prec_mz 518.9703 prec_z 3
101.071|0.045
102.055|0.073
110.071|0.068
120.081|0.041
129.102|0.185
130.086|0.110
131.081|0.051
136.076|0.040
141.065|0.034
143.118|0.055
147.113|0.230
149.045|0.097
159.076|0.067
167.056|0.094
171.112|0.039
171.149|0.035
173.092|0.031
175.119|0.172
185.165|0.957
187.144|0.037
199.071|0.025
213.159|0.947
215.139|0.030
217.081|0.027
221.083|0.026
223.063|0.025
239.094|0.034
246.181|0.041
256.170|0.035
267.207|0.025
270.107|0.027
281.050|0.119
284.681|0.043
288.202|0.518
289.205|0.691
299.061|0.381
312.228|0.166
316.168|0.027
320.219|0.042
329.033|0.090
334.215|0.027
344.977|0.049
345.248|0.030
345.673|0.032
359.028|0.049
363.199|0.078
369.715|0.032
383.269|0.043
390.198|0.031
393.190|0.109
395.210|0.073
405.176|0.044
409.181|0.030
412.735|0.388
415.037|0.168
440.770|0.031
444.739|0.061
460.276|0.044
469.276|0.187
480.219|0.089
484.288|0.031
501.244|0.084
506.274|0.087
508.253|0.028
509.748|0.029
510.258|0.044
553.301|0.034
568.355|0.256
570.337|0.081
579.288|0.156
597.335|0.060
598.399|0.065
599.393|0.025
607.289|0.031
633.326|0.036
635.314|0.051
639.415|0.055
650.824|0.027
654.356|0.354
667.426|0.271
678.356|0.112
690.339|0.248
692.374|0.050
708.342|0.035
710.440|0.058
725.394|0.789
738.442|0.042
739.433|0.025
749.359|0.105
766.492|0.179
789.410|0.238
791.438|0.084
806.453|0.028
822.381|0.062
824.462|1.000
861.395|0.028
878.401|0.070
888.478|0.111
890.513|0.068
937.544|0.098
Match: RILQGVVVGDKNEK
Confidence: almost certain, 99%
Other contenders: none
Molecular formula: C67H119N21O21
Theoretical neutral mass: 1553.8889 Da
Precursor mass error: +0.1 ppm
Bonds covered: 9 of 13
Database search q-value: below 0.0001
Observed mass: 1553.889 Da
Fragment ions:
ion	m/z
imm Q	101.07
imm E	102.06
y1-18	129.10
y1-17	130.09
y1	147.11
b4(2+)	256.17
b5(2+)	284.68
b6(2+)	334.22
y6(2+)	345.67
b3	383.27
y3	390.20
y7(2+)	395.21
y8(2+)	444.74
b5	568.36
y5	633.33
b6	667.43
y6	690.34
b7	766.49
y7	789.41
y8	888.48
Likely also present: VLVAGHDVVK (2+, m/z 518.81): b2 213.16, y2 246.18, b3 312.23, y3 345.25, y4 460.28, y5 597.34, y6 654.36, b7 692.37, y7 725.39, b8 791.44, y8 824.46, b9 890.51, y9 937.54

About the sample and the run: The sample was digested using trypsin. The instrument in this experiment was Orbitrap Exploris 480; ions were fragmented by HCD.